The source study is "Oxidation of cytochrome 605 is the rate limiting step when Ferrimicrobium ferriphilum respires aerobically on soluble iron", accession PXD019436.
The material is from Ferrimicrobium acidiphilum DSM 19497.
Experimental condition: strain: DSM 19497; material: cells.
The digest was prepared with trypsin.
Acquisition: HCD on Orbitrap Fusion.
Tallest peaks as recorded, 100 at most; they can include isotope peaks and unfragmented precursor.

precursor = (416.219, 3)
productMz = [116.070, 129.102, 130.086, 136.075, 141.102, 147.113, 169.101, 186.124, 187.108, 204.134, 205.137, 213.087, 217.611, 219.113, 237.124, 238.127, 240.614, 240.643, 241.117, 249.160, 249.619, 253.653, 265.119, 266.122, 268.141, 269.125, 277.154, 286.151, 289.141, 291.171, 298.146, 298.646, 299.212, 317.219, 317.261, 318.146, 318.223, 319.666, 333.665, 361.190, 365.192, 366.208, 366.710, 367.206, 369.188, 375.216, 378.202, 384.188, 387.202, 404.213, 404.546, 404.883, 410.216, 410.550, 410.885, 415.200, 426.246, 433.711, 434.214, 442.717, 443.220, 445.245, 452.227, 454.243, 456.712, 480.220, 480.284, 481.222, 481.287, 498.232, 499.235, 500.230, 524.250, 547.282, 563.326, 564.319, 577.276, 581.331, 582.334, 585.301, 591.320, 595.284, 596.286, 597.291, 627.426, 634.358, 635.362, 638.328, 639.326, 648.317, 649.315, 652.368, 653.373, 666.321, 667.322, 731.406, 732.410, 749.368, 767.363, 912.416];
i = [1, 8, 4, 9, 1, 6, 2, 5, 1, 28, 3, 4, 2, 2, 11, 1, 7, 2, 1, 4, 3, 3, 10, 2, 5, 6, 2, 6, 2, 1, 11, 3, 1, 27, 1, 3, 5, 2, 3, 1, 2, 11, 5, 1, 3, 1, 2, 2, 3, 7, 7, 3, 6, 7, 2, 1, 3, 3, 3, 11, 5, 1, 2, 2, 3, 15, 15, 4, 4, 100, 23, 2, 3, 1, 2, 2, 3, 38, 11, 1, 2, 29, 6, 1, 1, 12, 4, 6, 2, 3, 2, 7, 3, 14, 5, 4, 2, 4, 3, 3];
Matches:
1. ERPDPATYIGK | 99%
Mods: none | Elemental formula: C55H87N15O18 | Calculated mass: 1245.6354 Da | Intensity explained: 86% | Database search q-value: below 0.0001 | Protein: GTPase HflX (hflX, A0A0D8FWB6) | Position in protein: 54-64 | Taxon: Ferrimicrobium acidiphilum | Observed mass: 1245.635 Da | Order not shown by the fragments: E1-R2, P3-D4
Peak labels:
  129.102 y1-H2O
  130.086 y1-NH3
  136.075 imm. Y
  147.113 y1
  186.124 y2-H2O
  187.108 y2-NH3
  204.134 y2
  205.137 y2 iso1
  213.087 internal-PD
  237.124 internal-TY-CO
  238.127 internal-TY-CO iso1
  240.614 b4-H2O++
  240.643 y4++
  241.117 b4-H2O++ iso1
  249.160 internal-YI-CO
  249.619 b4++
  265.119 internal-TY
  266.122 internal-TY iso1
  268.141 b2-H2O
  269.125 b2-NH3
  277.154 internal-YI
  286.151 b2
  289.141 b5-H2O++
  291.171 y5++
  298.146 b5++
  298.646 b5++ iso1
  317.219 y3
  318.223 y3 iso1
  333.665 b6++
  365.192 b3-H2O
  366.208 y7-H2O++
  366.710 y7-H2O++ iso1
  369.188 internal-RPD
  375.216 y7++
  378.202 internal-TYI
  384.188 b7++
  410.216 parent-H2O+++
  410.550 parent-H2O+++ iso1
  410.885 parent-H2O+++ iso2
  456.712 b8-H2O++
  480.220 b4-H2O
  480.284 y4
  481.222 b4-H2O iso1
  481.287 y4 iso1
  498.232 b4
  499.235 b4 iso1
  577.276 b5-H2O
  581.331 y5
  582.334 y5 iso1
  595.284 b5
  596.286 b5 iso1
  597.291 b5 iso2
  634.358 y6-H2O
  635.362 y6-H2O iso1
  638.328 a6
  639.326 a6 iso1
  648.317 b6-H2O
  649.315 b6-H2O iso1
  652.368 y6
  653.373 y6 iso1
  666.321 b6
  667.322 b6 iso1
  731.406 y7-H2O
  732.410 y7-H2O iso1
  767.363 b7
  912.416 b8-H2O